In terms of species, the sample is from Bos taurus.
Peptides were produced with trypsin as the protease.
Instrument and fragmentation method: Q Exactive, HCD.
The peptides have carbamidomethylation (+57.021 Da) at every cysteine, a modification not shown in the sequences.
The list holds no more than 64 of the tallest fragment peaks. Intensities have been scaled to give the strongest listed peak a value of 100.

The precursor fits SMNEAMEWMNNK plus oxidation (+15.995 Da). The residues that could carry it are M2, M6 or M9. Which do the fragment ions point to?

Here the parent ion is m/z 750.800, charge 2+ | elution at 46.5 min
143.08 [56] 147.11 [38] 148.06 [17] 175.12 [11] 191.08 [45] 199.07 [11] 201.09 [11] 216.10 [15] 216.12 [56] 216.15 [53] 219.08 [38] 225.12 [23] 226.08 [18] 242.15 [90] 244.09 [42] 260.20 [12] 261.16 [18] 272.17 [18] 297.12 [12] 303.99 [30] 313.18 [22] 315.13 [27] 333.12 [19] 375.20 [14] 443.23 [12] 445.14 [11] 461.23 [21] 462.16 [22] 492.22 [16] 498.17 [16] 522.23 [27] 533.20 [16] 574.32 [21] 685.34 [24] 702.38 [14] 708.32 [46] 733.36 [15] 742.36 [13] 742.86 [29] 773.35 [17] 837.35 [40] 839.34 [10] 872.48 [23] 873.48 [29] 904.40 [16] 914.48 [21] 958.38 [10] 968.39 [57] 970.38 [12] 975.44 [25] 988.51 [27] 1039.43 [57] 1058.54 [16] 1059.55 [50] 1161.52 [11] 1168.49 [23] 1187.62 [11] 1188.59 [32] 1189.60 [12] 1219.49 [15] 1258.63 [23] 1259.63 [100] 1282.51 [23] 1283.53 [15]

The modification is assigned to M9: SMNEAMEWM[Oxidation]NNK. y4 at 522.23, y5 at 708.32 and y6 at 837.35 will fit M9 but will not fit M6. A fit to y5 at 708.32, y7 at 968.39 and y8 at 1039.43 is obtained with M9 and not with M2.

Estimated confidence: confident, 99%
Interpreted peaks:
- 147.11: y1 +K
- 261.16: y2 +N
- 375.20: y3 +N
- 522.23: y4 +M[Oxidation]
- 708.32: y5 +W
- 837.35: y6 +E
- 968.39: y7 +M
- 1039.43: y8 +A
- 1168.49: y9 +E
- 1282.51: y10 +N
- 219.08: b2 +SM
- 333.12: b3 +N
- 462.16: b4 +E
- 533.20: b5 +A
- 773.35: y6-CH4SO
- 904.40: y7-CH4SO
- 975.44: y8-CH4SO
- 445.14: b4-NH3
- 191.08: a2
- 297.12: internal NEA-H2O
- 315.13: internal NEA